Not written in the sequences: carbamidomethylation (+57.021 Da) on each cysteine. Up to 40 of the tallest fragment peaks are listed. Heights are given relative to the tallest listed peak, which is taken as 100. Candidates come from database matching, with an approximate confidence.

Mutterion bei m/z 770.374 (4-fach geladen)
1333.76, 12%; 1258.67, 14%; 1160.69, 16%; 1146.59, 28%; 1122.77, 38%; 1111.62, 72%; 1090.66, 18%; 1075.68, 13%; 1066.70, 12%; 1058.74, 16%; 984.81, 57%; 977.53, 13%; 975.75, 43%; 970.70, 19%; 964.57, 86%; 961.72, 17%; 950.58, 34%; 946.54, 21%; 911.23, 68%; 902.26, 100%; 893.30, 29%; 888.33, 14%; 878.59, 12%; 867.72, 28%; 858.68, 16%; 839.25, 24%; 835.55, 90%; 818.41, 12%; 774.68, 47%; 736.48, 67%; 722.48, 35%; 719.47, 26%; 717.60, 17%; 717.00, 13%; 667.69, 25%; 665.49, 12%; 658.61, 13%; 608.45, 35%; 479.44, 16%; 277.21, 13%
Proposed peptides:
  KPYDMKDVIGSVVDEGSFFEVQENFAK, probability 0.99
Modified residues: none
Chemical formula: C139H208N32O45S
Calculated mass: 3077.4692 Da
Explained intensity: 76%
Order not shown by the fragments: K1-D7, G10-V12, N24-K27
Peak labels: 479.44 -> y4 | 608.45 -> y5 | 667.69 -> b12(2+) | 717.00 -> b13(2+) | 719.47 -> y6-NH3 | 736.48 -> y6 | 774.68 -> b14(2+) | 835.55 -> y7 | 839.25 -> b15(2+) | 858.68 -> b16-H2O(2+) | 867.72 -> b16(2+) | 878.59 -> b7 | 902.26 -> b17-H2O(2+) | 911.23 -> b17(2+) | 946.54 -> y8-H2O | 964.57 -> y8 | 975.75 -> b18-H2O(2+) | 977.53 -> b8 | 984.81 -> b18(2+) | 1090.66 -> b9 | 1111.62 -> y9 | 1122.77 -> b20(2+) | 1258.67 -> y10 | 1333.76 -> b12

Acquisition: Sample details: run type: fraction series; organism: Candidatus Nanohaloarchaeum antarcticus with Halorubrum lacusprofundi (enrichment co-culture); material: cells (whole cell protein extract); extract: SDS-PAGE gel slice, in-gel trypsin digest; fraction: gel slice 52-95 kDa. Proteins were cut into peptides with trypsin. Acquired on Orbitrap Fusion Lumos. MS2 resolution: low (0.5 m/z tolerance).